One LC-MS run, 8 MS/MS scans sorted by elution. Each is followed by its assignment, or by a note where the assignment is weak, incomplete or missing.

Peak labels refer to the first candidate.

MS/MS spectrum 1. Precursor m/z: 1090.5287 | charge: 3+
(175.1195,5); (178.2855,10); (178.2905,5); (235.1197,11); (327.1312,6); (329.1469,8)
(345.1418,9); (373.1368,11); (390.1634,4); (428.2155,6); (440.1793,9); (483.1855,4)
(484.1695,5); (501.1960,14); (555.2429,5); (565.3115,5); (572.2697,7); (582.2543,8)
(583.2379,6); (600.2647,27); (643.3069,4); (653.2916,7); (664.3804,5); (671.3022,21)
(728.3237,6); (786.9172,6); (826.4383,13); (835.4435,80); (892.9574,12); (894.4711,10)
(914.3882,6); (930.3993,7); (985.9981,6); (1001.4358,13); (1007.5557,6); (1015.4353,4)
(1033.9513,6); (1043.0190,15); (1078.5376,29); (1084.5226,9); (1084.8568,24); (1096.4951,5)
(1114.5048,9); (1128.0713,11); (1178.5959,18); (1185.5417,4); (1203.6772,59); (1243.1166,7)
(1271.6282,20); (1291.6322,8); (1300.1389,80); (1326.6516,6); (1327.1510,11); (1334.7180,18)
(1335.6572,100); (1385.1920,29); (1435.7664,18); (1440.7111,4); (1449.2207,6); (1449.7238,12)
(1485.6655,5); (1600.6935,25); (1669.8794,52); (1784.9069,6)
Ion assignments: 175.1195 y(1) +R, 565.3115 y(5), 664.3804 y(6) +V, 894.4711 y(8) +TE, 1007.5557 y(9) +I, 1203.6772 y(11) +PV, 1334.7180 y(12) +M, 1435.7664 y(13) +T, 786.9172 y(14)++ +H, 1669.8794 y(15) +P, 835.4435 y(15)++, 1784.9069 y(16) +D, 892.9574 y(16)++, 985.9981 y(17)++ +W, 1043.0190 y(18)++ +N, 1078.5376 y(19)++ +A, 1128.0713 y(20)++ +V, 1178.5959 y(21)++ +T, 1243.1166 y(22)++ +E, 1271.6282 y(23)++ +G, 1300.1389 y(24)++ +G, 1335.6572 y(25)++ +A, 1385.1920 y(26)++ +V, 1449.2207 y(27)++ +Q, 373.1368 b(4), 501.1960 b(5) +Q, 600.2647 b(6) +V, 671.3022 b(7) +A, 728.3237 b(8) +G, 914.3882 b(10) +GE, 1015.4353 b(11) +T, 1114.5048 b(12) +V, 1185.5417 b(13) +A, 1485.6655 b(15) +NW, 1600.6935 b(16) +D, 1033.9513 b(20)++, 826.4383 y(15)-H2O++, 1291.6322 y(24)-NH3++, 1326.6516 y(25)-H2O++, 1327.1510 y(25)-NH3++, 1440.7111 y(27)-NH3++, 483.1855 b(5)-H2O, 484.1695 b(5)-NH3, 582.2543 b(6)-H2O, 583.2379 b(6)-NH3, 653.2916 b(7)-H2O, 1096.4951 b(12)-H2O, 345.1418 a(4), 572.2697 a(6), 643.3069 a(7), 1084.5226 parent-H2O+++, 1084.8568 parent-NH3+++, 235.1197 PH internal, 329.1469 GE[+14.0157]Q internal, 428.2155 GE[+14.0157]QV internal, 1449.7238 y(27)++ isotope
Match: GDGE[+14.0157]QVAGGETVANWDPHTMPVITEVSGFVR (about even, 60%); or GD[+14.0157]GEQVAGGETVANWDPHTMPVITEVSGFVR (less likely, 25%); or something unlisted (less likely, 15%)
The doubt is over which residue is modified.
Species: Escherichia coli

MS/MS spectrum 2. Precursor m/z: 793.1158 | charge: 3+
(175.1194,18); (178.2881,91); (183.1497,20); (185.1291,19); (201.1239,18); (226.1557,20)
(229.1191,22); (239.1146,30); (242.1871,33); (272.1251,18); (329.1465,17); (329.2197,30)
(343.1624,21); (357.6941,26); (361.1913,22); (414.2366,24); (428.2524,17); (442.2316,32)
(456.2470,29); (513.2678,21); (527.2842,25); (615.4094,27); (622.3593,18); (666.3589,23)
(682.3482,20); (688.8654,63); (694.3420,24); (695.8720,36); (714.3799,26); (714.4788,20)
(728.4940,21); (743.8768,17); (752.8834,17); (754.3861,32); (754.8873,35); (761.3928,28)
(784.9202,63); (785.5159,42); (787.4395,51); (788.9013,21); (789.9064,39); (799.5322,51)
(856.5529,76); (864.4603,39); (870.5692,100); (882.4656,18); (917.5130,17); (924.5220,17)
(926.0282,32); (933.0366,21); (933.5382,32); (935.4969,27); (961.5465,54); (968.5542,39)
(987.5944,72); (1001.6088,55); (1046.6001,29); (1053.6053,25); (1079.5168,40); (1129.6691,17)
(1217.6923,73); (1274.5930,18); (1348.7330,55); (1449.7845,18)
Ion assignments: 615.4094 y(5), 728.4940 y(6) +L, 799.5322 y(7) +A, 870.5692 y(8) +A, 1001.6088 y(9) +M, 1129.6691 y(10) +Q, 622.3593 y(11)++ +N, 933.0366 y(17)++, 968.5542 y(18)++ +A, 1053.6053 y(20)++ +GI, 272.1251 b(3) +AAE, 329.1465 b(4) +G, 442.2316 b(5) +I, 513.2678 b(6) +A, 688.8654 b(14)++, 754.3861 b(15)++ +M, 789.9064 b(16)++ +A, 242.1871 y(2)-H2O, 924.5220 y(17)-NH3++, 414.2366 a(5), 787.4395 parent-NH3+++, 754.8873 b(15)++ isotope, 933.5382 y(17)++ isotope
Match: AAEGIAPKPLDANQMAALVE[+14.0157]LLK (highly likely, 85%); or something unlisted (less likely, 15%)
Mods: methylation on E20; Species: Escherichia coli

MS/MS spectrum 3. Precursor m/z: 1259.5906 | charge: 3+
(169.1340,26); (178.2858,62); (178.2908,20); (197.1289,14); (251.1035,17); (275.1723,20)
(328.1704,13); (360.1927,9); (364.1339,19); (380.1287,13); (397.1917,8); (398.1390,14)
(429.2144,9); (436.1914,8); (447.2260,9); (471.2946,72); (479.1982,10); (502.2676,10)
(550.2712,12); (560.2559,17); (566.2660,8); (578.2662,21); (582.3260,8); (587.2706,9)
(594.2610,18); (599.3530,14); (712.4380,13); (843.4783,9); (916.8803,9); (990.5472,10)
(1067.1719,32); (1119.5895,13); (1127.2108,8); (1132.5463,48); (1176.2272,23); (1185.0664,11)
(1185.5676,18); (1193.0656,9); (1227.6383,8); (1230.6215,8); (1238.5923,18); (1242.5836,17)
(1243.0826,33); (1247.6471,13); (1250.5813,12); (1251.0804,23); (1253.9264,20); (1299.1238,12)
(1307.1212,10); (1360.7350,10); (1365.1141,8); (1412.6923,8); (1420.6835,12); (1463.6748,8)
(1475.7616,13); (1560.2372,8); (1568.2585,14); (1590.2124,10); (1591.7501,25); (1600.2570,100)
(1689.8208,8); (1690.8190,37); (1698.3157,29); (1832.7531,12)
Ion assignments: 275.1723 y(3) +GAK, 471.2946 y(5) +PV, 599.3530 y(6) +Q, 712.4380 y(7) +I, 843.4783 y(8) +M, 990.5472 y(9) +F, 1119.5895 y(10) +E, 1247.6471 y(11) +Q, 1360.7350 y(12) +I, 1475.7616 y(13) +D, 1185.0664 y(22)++, 1242.5836 y(23)++ +N[+0.9840], 1299.1238 y(24)++ +I, 1412.6923 y(26)++ +NI, 1600.2570 y(29)++ +PM[+15.9949]M, 1698.3157 y(31)++ +PV, 1132.5463 y(31)+++, 1176.2272 y(32)+++ +M, 251.1035 b(2) +YS, 479.1982 b(4) +MP, 578.2662 b(5) +V, 582.3260 y(6)-NH3, 1230.6215 y(11)-NH3, 1568.2585 y(29)-CH4SO++, 1591.7501 y(29)-NH3++, 364.1339 b(3)-H2O, 560.2559 b(5)-H2O, 550.2712 a(5), 169.1340 PV-CO internal, 197.1289 PV internal, 328.1704 MPV internal, 1185.5676 y(22)++ isotope, 1243.0826 y(23)++ isotope
Match: YSMPVPM[+15.9949]MNIIN[+0.9840]GGEHADNNVDIQEFMIQPVGAK (more likely than not, 75%); or YSMPVPMM[+15.9949]NIINGGEHADNN[+0.9840]VDIQEFMIQPVGAK (less likely, 10%); or YSMPVPM[+15.9949]MNIINGGEHADN[+0.9840]NVDIQEFMIQPVGAK (less likely, 5%); or YSMPVPM[+15.9949]MNIINGGEHADNN[+0.9840]VDIQEFMIQPVGAK (less likely, 5%)
The doubt is over which residue is modified.
Species: Escherichia coli

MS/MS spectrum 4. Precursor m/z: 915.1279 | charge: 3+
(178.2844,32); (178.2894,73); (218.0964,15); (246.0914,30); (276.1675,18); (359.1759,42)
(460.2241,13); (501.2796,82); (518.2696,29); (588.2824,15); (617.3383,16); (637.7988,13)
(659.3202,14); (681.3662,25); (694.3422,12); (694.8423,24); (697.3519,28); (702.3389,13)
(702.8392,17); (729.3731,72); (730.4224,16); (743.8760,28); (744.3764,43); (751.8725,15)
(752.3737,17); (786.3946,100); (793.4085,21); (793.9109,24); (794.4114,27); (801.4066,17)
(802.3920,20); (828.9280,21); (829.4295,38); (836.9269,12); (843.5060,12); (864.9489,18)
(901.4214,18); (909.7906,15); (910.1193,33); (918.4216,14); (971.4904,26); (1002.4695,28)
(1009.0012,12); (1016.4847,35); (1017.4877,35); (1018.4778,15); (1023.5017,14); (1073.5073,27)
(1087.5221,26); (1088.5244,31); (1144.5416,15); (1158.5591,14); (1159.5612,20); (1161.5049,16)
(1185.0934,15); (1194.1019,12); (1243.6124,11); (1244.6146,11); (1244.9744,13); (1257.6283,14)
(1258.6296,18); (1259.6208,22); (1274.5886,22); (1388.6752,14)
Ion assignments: no assignments
Match: none found

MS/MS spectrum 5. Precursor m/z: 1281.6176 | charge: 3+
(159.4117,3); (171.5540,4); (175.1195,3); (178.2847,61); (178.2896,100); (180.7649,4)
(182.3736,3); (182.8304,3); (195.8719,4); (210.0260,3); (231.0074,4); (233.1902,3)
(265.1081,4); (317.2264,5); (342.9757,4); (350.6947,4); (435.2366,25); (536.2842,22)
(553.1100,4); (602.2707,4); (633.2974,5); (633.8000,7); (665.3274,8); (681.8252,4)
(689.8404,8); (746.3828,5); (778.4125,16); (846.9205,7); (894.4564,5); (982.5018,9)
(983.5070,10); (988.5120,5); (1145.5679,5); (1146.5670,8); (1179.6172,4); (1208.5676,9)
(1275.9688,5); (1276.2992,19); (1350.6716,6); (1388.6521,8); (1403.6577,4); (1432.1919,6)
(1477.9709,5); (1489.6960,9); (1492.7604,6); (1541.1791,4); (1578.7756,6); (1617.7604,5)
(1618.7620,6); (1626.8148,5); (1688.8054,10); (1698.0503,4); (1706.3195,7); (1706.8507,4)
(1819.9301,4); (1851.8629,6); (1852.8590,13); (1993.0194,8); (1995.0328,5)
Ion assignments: 175.1195 y(1) +R, 435.2366 y(3) +PY, 536.2842 y(4) +T, 665.3274 y(5) +E, 778.4125 y(6) +L, 982.5018 y(8) +GF, 1145.5679 y(9) +Y, 1388.6521 y(11) +NE, 1489.6960 y(12) +T, 1617.7604 y(13) +Q, 1688.8054 y(14) +A, 1851.8629 y(15) +Y, 1208.5676 b(11), 983.5070 y(8) isotope, 1618.7620 y(13) isotope
Match: C[+57.0215]PIETPEGPNIGLINSLSVYAQTNEYGFLETPYR (highly likely, 90%)
Mods: carbamidomethylation on C1; Species: Escherichia coli

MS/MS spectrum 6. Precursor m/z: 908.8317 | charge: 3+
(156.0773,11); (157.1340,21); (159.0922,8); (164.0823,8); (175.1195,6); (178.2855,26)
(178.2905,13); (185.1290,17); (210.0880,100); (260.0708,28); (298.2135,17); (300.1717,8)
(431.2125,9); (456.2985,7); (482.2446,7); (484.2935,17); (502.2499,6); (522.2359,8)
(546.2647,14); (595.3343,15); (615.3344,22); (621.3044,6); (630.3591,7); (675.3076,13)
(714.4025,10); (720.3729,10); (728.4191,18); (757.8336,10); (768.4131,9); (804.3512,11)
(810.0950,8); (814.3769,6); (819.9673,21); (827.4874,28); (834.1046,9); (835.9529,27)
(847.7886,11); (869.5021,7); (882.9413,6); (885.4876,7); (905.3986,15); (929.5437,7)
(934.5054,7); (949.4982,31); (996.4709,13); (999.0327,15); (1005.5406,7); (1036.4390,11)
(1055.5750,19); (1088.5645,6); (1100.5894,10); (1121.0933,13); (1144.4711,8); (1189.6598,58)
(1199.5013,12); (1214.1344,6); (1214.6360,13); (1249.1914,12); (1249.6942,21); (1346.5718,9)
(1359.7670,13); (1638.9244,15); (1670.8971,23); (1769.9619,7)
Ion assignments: 175.1195 y(1) +R, 522.2359 y(4) +N[+0.9840]TM, 621.3044 y(5) +V, 720.3729 y(6) +V, 934.5054 y(8) +TL, 1005.5406 y(9) +A, 1189.6598 y(11) +AL, 595.3343 y(11)++, 1121.0933 y(21)-NH3++
Match: AGKPLLIIAEDVEGEALATLVVN[+0.9840]TMR (highly likely, 85%); or something unlisted (less likely, 15%)
Mods: deamidation on N23; Species: Escherichia coli

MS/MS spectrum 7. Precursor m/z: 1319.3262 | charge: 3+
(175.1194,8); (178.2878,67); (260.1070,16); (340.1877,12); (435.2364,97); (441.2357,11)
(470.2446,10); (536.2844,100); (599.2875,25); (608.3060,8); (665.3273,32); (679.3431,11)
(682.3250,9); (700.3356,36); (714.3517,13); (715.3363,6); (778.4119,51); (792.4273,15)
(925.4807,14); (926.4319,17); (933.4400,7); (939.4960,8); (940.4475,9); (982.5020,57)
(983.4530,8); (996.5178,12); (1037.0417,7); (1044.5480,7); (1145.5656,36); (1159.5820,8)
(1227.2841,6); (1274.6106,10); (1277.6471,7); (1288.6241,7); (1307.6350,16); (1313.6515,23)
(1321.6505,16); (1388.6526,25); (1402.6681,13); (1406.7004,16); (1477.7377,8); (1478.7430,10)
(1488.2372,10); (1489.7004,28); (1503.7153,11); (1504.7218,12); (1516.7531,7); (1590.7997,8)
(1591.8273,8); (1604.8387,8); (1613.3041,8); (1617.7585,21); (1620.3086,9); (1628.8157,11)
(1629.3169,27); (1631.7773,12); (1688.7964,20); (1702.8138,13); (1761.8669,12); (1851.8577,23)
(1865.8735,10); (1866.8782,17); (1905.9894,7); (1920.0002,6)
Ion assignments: no assignments
Match: unidentified

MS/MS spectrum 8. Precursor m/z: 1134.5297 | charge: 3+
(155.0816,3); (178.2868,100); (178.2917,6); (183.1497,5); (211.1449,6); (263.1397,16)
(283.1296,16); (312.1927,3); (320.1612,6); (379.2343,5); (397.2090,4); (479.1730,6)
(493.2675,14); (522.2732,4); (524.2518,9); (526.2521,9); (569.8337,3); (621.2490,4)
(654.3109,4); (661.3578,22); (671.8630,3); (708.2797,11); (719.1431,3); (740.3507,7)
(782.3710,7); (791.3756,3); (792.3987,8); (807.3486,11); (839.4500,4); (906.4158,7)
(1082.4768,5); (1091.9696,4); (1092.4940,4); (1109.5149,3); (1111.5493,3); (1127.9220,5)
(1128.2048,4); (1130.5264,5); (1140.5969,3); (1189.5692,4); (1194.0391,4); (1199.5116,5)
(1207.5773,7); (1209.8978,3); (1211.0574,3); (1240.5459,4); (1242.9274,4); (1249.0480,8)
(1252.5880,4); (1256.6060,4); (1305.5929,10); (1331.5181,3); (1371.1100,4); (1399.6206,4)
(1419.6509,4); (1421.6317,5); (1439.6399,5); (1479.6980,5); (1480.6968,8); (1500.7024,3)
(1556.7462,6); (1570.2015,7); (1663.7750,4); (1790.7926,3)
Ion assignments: 283.1296 y(2) +TY, 493.2675 y(4) +PI, 661.3578 y(6) +PA, 792.3987 y(7) +M, 397.2090 b(4), 526.2521 b(5) +E, 654.3109 b(6) +Q, 782.3710 b(8) +GA, 1082.4768 b(11) +GDQ, 1252.5880 b(13) +GL, 1399.6206 b(14) +M[+15.9949], 312.1927 PIT internal, 379.2343 PAPI internal
Match: ADPLEQGAGDQGLM[+15.9949]FGYATNETDVLMPAPITY (highly likely, 90%)
Mods: oxidation on M14; Species: Escherichia coli

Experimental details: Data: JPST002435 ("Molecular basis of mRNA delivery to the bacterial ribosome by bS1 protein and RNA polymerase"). Sample from Escherichia coli. Digest: trypsin. The peptide ions were fragmented by HCD; the mass spectrometer was Orbitrap Fusion Lumos.